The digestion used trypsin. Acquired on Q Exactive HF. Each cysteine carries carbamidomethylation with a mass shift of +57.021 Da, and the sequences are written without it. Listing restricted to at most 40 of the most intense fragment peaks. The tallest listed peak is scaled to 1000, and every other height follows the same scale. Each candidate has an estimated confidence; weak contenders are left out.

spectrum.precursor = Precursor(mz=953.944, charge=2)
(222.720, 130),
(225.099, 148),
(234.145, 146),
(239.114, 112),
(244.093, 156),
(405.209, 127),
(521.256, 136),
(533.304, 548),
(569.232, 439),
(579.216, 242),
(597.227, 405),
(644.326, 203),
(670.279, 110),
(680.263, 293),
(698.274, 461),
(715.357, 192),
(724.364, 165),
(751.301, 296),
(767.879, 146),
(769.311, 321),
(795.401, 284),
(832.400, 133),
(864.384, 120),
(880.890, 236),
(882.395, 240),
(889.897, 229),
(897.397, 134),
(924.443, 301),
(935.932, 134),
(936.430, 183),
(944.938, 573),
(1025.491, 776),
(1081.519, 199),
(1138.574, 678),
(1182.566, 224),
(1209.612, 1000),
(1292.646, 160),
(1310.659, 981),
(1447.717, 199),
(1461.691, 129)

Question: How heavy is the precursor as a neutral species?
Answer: 1905.873 Da, found by subtracting 1.00728 from the m/z and multiplying the difference by 2.

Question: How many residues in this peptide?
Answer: Its length is 17 residues.

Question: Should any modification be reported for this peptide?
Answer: None to report.

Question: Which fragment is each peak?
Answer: 225.099: int. SH | 239.114: int. HT | 244.093: b(3) | 533.304: y(4) | 569.232: a(6) | 579.216: b(6)-H2O | 597.227: b(6) | 670.279: a(7) | 680.263: b(7)-H2O | 698.274: b(7) | 715.357: y(12)-H2O++ | 724.364: y(12)++ | 751.301: b(8)-H2O | 767.879: y(13)++ | 769.311: b(8) | 795.401: y(6) | 832.400: y(14)++ | 864.384: b(9)-H2O | 880.890: b(16)++ | 882.395: b(9) | 924.443: y(7) | 944.938: precursor-H2O++ | 1025.491: y(8) | 1138.574: y(9) | 1209.612: y(10) | 1292.646: y(11)-H2O | 1310.659: y(11) | 1447.717: y(12)

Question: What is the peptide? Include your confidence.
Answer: AGDESHTALTEFDRTEK
ID confidence: near certain, 99%